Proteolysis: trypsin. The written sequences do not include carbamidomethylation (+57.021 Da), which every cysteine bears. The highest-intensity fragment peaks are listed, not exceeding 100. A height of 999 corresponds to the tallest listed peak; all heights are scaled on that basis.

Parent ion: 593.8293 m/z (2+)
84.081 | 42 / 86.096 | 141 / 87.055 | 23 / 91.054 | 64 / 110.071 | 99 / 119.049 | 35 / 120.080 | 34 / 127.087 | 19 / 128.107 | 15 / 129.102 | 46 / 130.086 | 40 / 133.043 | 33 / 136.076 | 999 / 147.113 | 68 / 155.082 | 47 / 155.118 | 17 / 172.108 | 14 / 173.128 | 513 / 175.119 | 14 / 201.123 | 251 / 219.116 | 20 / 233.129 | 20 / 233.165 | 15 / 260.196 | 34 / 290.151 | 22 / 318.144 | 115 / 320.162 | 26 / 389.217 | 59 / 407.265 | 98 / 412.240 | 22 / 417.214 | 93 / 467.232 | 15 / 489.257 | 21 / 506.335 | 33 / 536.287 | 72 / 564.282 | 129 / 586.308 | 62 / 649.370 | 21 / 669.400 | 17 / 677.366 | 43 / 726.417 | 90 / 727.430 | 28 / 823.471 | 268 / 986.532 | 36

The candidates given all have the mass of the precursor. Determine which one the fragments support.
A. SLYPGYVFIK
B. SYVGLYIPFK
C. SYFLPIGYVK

A (SLYPGYVFIK).

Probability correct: 99%
Peak labels: [(84.081, "imm K-NH3"), (86.096, "imm L/I"), (120.080, "imm F"), (127.087, "PG-CO internal"), (129.102, "y1-H2O"), (130.086, "y1-NH3"), (136.076, "imm Y"), (147.113, "y1"), (155.082, "PG internal"), (173.128, "a2"), (201.123, "b2"), (260.196, "y2"), (318.144, "YPG internal"), (320.162, "GYV internal"), (407.265, "y3"), (412.240, "y7(2+)"), (417.214, "PGYV internal"), (467.232, "GYVF internal"), (506.335, "y4"), (564.282, "PGYVF internal"), (669.400, "y5"), (677.366, "PGYVFI internal"), (726.417, "y6"), (823.471, "y7"), (986.532, "y8")]